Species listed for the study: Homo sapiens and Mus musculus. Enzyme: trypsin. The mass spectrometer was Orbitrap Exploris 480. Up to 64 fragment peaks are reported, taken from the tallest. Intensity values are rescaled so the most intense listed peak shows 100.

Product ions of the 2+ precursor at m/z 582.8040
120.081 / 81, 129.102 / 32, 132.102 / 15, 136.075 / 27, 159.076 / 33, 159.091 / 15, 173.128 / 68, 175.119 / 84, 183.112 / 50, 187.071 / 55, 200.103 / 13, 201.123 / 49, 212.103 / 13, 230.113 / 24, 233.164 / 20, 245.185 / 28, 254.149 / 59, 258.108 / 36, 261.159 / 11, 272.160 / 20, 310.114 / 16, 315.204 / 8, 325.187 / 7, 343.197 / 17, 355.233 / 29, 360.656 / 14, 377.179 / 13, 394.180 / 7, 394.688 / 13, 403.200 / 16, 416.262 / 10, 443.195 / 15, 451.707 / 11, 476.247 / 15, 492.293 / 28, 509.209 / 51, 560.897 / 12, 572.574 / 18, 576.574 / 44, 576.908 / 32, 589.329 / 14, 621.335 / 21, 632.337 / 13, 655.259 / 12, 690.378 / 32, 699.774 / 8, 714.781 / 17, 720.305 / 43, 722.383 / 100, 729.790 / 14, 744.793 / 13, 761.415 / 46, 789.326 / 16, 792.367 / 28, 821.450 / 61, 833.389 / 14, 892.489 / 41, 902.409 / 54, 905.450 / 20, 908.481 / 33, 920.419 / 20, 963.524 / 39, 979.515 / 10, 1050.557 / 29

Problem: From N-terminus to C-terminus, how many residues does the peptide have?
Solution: Peptide length = 11 residues.

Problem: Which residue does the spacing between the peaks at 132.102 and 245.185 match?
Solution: Difference 113.083, in line with leucine or isoleucine (L/I) (residue mass 113.084).

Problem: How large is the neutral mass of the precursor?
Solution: 1163.593 Da, i.e. (m/z − 1.00728) × 2.

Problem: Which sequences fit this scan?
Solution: AQGHDPNLSLL
Match confidence: 0.99
Other possibilities: nothing close

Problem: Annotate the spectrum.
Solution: 132.10 (y1 +L), 245.19 (y2 +L), 908.48 (y8), 200.10 (b2 +AQ), 394.18 (b4 +GH), 509.21 (b5 +D), 720.31 (b7 +PN), 360.66 (b7++), 833.39 (b8 +L), 920.42 (b9 +S), 902.41 (b9-H2O), 451.71 (b9-H2O++)

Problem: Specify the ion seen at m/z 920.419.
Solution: The annotation at m/z 920.419 is b9, which stands for the first 9 residues (AQGHDPNLS), charge 1+.

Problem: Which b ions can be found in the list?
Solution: b2, b4, b5, b7, b8 and b9.

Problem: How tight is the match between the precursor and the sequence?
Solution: Error 0.0 ppm vs. calculated m/z 582.8040.